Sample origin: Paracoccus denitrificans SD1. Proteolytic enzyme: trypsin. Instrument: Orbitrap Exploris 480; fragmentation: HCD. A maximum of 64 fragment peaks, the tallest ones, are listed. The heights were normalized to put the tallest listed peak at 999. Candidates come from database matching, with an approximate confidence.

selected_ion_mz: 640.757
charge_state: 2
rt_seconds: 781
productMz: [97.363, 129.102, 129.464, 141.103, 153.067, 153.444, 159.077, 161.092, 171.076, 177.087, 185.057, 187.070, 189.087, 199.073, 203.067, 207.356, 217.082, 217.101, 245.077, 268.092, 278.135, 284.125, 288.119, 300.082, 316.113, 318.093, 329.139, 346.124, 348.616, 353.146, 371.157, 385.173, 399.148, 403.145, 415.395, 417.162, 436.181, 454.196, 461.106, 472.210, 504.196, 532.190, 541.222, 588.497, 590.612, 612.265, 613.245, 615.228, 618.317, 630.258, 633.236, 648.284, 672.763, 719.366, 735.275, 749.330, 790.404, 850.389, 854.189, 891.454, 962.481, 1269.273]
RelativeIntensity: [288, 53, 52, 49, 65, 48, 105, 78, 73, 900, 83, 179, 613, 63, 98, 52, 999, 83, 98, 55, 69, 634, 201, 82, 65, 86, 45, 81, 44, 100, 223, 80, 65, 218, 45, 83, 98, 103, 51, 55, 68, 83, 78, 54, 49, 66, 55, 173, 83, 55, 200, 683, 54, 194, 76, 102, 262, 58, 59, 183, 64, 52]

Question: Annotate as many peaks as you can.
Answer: 159.077 [y2-H2O] | 177.087 [y2] | 185.057 [int DS-H2O] | 187.070 [int AD] | 189.087 [a2] | 199.073 [b2-H2O] | 203.067 [int DS] | 217.082 [b2] | 245.077 [int DE] | 278.135 [y3] | 284.125 [int PAD] | 288.119 [b3] | 316.113 [int EAD] | 346.124 [int DET] | 371.157 [int PADS] | 385.173 [int TPAD] | 403.145 [b4] | 417.162 [int ADET] | 504.196 [a5] | 532.190 [b5] | 615.228 [b6-H2O] | 633.236 [b6] | 648.284 [y7] | 749.330 [y8]

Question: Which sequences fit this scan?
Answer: SEADETPADSTSA (0.99)

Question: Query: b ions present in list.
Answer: b2, b3, b4, b5 and b6.

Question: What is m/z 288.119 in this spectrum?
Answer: The ion b3 gives the peak at m/z 288.119; it corresponds to the first 3 residues (SEA), charge 1+.

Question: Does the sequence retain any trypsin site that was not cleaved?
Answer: None.